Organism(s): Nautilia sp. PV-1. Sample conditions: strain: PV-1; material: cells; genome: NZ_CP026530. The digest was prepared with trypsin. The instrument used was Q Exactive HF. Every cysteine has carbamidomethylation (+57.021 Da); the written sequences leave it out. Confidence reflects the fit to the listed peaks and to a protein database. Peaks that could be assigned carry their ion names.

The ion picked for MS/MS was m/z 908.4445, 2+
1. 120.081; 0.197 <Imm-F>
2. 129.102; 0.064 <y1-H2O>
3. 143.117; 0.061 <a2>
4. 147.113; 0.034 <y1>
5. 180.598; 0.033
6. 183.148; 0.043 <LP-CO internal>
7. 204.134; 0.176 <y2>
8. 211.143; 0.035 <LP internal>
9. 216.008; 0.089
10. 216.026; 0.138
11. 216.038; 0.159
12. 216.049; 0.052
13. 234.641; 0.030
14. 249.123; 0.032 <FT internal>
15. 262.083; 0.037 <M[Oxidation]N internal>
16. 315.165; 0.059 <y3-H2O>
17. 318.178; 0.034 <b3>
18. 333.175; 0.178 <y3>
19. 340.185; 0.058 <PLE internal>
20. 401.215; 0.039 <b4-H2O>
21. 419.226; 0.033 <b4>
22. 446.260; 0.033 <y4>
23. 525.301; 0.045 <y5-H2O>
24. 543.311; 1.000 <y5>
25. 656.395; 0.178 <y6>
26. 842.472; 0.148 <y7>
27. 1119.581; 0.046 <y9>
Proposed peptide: GIFTMM[Oxidation]NYWLPLEGK (60%); GIFTM[Oxidation]MNYWLPLEGK (40%)
Same sequence; the site is what is uncertain.